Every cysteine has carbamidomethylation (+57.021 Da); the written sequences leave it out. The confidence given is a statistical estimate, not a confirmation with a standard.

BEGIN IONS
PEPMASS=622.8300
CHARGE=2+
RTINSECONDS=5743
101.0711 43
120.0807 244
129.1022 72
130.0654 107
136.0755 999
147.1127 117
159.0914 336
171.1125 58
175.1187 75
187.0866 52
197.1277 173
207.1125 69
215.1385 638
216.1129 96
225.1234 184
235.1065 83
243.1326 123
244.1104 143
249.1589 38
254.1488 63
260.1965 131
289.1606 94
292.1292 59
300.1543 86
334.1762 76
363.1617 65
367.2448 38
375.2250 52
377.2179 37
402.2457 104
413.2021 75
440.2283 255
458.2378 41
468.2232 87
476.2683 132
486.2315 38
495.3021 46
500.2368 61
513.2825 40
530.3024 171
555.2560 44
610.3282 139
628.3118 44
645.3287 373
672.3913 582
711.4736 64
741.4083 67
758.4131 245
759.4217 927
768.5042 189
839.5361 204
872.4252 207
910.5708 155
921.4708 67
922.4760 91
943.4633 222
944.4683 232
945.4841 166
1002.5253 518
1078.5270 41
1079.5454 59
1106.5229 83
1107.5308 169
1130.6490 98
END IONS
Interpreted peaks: y1 +K 147.11 | y2 +L 260.20 | y3 +D 375.23 | y4 +T 476.27 | y6 +PV 672.39 | y7 +S 759.42 | y9 +GW 1002.53 | b2 +EL 243.13 | b3 +G 300.15 | b4 +W 486.23 | y1-H2O 129.10 | y7-H2O 741.41 | b2-H2O 225.12 | b4-H2O 468.22 | b5-H2O 555.26 | a2 215.14 | a4 458.24 | internal PVTD 413.20 | imm W 159.09
Likeliest peptide: ELGWSPVTDLK
Certainty: 99%
Calculated mass: 1243.6449 Da
Bond coverage: 8 of 10
Precursor neutral mass: 1243.645 Da
Order not fixed by the main ion series: E1-L2, P6-V7
Further peaks fit a co-eluting peptide: RPIQDFDAYLDQLNR (3+, m/z 621.98): y1 175.12 | y2 289.16 | b3 367.24 | y3 402.25 | b4 495.30 | y4 530.30 | b5 610.33 | y5 645.33 | y6 758.41 | b7 872.43 | y7 921.47 | b8 943.46 | b9 1106.52

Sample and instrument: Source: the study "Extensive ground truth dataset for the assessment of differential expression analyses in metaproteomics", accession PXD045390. The protease used was trypsin. Fragmentation by HCD; spectra measured on Orbitrap Exploris 480.